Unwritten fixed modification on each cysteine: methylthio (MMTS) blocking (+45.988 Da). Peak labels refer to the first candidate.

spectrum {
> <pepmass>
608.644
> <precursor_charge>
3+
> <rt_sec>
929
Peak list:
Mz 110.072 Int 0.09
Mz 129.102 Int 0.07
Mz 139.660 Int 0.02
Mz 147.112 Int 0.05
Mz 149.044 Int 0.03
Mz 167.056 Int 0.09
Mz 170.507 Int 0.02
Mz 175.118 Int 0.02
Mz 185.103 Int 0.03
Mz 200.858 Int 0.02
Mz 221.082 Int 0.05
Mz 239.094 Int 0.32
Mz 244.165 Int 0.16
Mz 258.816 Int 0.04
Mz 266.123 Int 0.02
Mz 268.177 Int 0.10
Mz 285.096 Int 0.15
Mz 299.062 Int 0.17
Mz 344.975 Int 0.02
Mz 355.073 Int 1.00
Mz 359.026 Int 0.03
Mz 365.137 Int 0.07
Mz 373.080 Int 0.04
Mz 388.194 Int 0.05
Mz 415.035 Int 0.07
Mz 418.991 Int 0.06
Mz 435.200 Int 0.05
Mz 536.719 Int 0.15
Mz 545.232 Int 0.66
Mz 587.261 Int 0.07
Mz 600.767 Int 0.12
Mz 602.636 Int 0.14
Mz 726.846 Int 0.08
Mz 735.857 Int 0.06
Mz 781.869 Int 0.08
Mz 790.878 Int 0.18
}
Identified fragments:
m/z 147.11: y1 +K
m/z 244.17: y2 +P
m/z 388.19: y6^2
m/z 726.85: b13^2
m/z 790.88: b14^2 +Q
m/z 129.10: y1-H2O
m/z 268.18: b2-NH3
m/z 781.87: b14-H2O^2
m/z 602.64: parent-H2O^3
m/z 110.07: immonium H
Potential peptides:
#1 KRPPPEEGSAHEHQPK	90%
Mods: none
Theoretical neutral mass: 1822.9074 Da
Backbone bonds with an ion: 4 of 15
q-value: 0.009
Organism: Gallus gallus
Residues whose order the peaks leave open: K1-A10, H11-H13

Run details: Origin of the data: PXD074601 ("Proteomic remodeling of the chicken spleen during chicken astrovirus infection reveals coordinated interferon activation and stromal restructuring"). Organism: Gallus gallus. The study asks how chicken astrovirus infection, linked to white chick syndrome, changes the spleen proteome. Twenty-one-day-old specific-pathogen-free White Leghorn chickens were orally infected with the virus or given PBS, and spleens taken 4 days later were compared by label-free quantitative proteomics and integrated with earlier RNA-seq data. Conditions of this sample: strain: specific-pathogen-free White Leghorn; material: spleen; time: 4 days post-infection. Digestion protease: trypsin. Acquisition was done on Q Exactive.